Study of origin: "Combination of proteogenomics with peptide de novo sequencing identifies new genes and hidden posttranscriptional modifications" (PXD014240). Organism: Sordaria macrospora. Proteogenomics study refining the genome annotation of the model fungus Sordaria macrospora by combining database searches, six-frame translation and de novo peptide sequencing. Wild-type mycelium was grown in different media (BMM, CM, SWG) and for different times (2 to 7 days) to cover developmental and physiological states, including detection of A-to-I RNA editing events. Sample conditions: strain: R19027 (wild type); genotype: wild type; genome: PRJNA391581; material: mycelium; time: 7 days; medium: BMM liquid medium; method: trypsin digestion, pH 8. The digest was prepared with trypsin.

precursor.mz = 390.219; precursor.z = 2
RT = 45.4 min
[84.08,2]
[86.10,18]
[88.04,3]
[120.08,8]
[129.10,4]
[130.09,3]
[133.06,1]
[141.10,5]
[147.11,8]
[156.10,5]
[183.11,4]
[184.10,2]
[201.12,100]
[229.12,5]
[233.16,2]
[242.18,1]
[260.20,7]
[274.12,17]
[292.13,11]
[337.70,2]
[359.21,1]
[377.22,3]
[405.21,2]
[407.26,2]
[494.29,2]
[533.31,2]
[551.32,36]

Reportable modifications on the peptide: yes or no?
No, none.

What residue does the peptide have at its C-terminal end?
Lysine, symbol K.

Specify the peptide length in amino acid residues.
Peptide length = 7 residues.

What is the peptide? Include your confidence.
{"DIGSFIK": 0.99}

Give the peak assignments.
K-17 immonium at 84.08 | L/I immonium at 86.10 | a_1 at 88.04 | F immonium at 120.08 | y_1-18 at 129.10 | y_1-17 at 130.09 | y_1 at 147.11 | a_2 at 201.12 | b_2 at 229.12 | y_2-18 at 242.18 | y_2 at 260.20 | int(GSF-18) at 274.12 | int(GSF) at 292.13 | int(IGSF) at 405.21 | y_3 at 407.26 | y_4 at 494.29 | y_5-18 at 533.31 | y_5 at 551.32

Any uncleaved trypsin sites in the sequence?
Missed cleavages: none.